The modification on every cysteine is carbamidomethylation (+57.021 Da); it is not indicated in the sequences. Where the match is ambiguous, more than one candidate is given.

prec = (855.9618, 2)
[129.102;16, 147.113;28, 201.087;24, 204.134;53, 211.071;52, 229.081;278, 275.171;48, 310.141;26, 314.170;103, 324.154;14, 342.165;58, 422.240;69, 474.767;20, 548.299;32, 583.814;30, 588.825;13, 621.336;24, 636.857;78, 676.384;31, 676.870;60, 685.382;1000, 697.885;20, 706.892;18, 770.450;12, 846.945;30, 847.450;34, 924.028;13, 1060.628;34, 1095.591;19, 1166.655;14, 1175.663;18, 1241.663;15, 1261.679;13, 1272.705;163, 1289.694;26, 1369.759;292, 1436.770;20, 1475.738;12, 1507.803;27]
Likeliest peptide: (ac)-EGIPPDQQRLIFAGK (prob. 99%)
Mods: acetylation on the N-terminus | Formula: C77H123N21O23 | Theoretical neutral mass: 1709.9101 Da | Precursor error: -0.6 ppm | Explained intensity: 89% | Precursor neutral mass: 1709.909 Da | Stretches of unproven order: E1-G2, Q7-I11
Annotated peaks:
129.102: y1-H2O
147.113: y1
201.087: a2
204.134: y2
211.071: b2-H2O
229.081: b2
275.171: y3
310.141: internal PPD
314.170: a3
324.154: b3-H2O
342.165: b3
422.240: y4
636.857: y11++
676.384: y12-H2O++
676.870: y12-NH3++
685.382: y12++
847.450: parent-NH3++
1060.628: y9
1175.663: y10
1272.705: y11
1289.694: b11
1369.759: y12
1507.803: b13

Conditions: The specimen is from Homo sapiens. Digest: trypsin. The experiment used HCD for fragmentation.